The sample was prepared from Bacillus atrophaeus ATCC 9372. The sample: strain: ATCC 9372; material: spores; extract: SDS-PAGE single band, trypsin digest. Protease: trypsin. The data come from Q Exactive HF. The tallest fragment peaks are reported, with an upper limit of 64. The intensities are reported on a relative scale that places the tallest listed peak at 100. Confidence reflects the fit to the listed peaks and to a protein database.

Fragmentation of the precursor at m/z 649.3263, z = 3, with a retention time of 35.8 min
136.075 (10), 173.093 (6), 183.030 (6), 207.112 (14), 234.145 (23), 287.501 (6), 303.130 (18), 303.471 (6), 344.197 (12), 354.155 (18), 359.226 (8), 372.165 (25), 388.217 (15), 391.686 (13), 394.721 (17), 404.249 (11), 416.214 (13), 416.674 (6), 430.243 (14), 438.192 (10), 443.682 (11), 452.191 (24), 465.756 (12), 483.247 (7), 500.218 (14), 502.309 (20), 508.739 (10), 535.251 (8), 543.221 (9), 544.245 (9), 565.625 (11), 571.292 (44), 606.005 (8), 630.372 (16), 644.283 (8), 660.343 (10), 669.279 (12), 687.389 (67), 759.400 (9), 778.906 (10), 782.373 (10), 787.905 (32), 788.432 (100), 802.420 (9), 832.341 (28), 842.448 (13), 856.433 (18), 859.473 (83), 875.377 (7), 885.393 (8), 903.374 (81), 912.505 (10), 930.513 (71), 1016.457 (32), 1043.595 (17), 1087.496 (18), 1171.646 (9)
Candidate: AYHGNTMGALAATGQAQRK
Posterior probability: 99%
Lower-ranked matches: -
PTMs: none
Precursor error: -0.9 ppm
Matched intensity: 82%
Cleavages seen: 14 of 18
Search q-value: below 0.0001
Source protein: Aminotransferase (BATR1942_02230, A0ABM5LUG0)
Protein positions: 144-162
Taxon: Bacillus atrophaeus
Measured neutral mass: 1944.957 Da
Order not shown by the fragments: A1-Y2, A16-K19
Peak labels: 136.075: imm(Y), 173.093: internal AT, 207.112: a2, 344.197: y6^2, 354.155: b3-H2O, 372.165: b3, 394.721: y7^2, 416.674: b8^2, 430.243: y8^2, 443.682: b9-NH3^2, 452.191: b9^2, 465.756: y9^2, 500.218: b10-NH3^2, 502.309: y4, 508.739: b10^2, 535.251: b11-H2O^2, 543.221: b5, 544.245: b11^2, 571.292: y17^3, 630.372: y5, 644.283: b6, 687.389: y6, 759.400: y15^2, 778.906: y16-H2O^2, 787.905: y16^2, 788.432: y7, 832.341: b8, 842.448: y8-NH3, 856.433: y17^2, 859.473: y8, 875.377: a9, 903.374: b9, 912.505: y9-H2O, 930.513: y9, 1016.457: b10, 1043.595: y10, 1087.496: b11, 1171.646: y12